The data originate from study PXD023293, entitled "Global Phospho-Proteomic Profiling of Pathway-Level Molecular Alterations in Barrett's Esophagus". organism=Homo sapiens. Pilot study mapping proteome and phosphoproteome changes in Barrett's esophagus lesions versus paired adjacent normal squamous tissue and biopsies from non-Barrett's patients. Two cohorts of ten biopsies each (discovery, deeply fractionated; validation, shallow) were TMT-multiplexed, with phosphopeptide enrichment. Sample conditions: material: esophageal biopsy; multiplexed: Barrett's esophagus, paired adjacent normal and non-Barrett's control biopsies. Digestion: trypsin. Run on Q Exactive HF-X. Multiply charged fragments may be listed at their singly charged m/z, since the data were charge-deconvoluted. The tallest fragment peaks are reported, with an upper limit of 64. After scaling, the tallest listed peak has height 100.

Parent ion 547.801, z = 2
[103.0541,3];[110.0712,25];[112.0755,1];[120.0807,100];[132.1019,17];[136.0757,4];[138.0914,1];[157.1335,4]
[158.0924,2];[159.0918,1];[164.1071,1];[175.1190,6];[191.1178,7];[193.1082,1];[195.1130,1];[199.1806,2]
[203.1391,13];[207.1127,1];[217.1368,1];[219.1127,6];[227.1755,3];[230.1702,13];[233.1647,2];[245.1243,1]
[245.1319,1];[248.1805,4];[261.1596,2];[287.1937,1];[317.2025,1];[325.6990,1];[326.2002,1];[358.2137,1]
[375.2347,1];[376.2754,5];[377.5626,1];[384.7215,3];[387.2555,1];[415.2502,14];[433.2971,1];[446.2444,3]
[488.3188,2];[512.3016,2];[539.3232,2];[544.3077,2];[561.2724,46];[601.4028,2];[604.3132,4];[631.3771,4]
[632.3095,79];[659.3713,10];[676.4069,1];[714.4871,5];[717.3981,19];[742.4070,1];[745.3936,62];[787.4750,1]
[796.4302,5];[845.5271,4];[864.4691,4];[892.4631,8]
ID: [+229.1629]-SEDALFAL
Assignment confidence: strong, 90%
PTMs: a TMT 6/10/11-plex tag on the N-terminus | Calculated mass: 1093.5858 Da | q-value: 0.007 | Protein match: TOM1-like protein 2 (TOM1L2, Q6ZVM7) | Neutral mass: 1093.587 Da | Stretches of unproven order: none
Matched peaks: 120.0807 = imm F, 132.1019 = y1+, 191.1178 = int. FA-CO, 203.1391 = y2+, 219.1127 = int. FA, 230.1702 = intact tag, 233.1647 = int. LF-CO, 261.1596 = int. LF, 317.2025 = b1+, 446.2444 = b2+, 561.2724 = b3+, 604.3132 = a4+, 632.3095 = b4+, 717.3981 = a5+, 745.3936 = b5+, 864.4691 = a6+, 892.4631 = b6+